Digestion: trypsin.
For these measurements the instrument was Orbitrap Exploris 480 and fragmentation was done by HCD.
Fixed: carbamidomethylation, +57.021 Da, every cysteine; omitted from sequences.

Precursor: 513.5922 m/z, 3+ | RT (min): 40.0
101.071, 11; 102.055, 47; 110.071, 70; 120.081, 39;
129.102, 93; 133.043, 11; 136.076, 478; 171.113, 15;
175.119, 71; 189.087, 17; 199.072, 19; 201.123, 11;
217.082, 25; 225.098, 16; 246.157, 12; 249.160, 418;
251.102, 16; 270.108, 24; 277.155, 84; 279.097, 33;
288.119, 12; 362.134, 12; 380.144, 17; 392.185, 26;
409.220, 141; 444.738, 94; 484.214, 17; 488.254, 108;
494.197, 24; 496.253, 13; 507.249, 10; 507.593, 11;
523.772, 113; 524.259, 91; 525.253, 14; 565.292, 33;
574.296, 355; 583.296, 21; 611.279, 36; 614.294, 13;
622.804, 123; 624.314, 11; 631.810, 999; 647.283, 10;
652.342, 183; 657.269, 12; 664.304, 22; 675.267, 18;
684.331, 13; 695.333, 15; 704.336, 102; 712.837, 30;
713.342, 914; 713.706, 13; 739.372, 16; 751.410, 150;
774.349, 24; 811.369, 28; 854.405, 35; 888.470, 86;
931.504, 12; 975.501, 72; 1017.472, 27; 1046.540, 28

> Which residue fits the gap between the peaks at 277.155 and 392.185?
The gap equals 115.030 and corresponds to aspartate (D), which has a residue mass of 115.027.

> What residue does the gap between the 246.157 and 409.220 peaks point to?
A difference of 163.063 is observed; it matches tyrosine (Y), residue mass 163.063.

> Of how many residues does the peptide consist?
13 residues in total.

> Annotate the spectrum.
y11^2 631.81, y12^2 713.34, immonium Y 136.08, a2 249.16, y10^2 574.30, y5 652.34, y6 751.41, y3 409.22, y11-18^2 622.80, y9^2 523.77, y8^2 488.25, y12-18^2 704.34, y7^2 444.74, y7 888.47, b2 277.16, y8 975.50, y1 175.12, immonium H 110.07, YD internal 279.10, y10-18^2 565.29, y9 1046.54, b3 392.19, DT internal 217.08, DTA-18 internal 270.11, DT-18 internal 199.07, DT-28 internal 189.09, YDT internal 380.14, SH internal 225.10, YD-28 internal 251.10, YDT-18 internal 362.13, y2 246.16, DTA internal 288.12, prec-18^3 507.59

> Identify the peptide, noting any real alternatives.
IYDTASHVKDYAR
How sure: 99%

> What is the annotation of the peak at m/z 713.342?
At m/z 713.342 the ion is y12^2, which denotes the last 12 residues (YDTASHVKDYAR), charge 2+.

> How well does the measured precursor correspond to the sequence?
Theory gives m/z 513.5914; the error is then +1.5 ppm.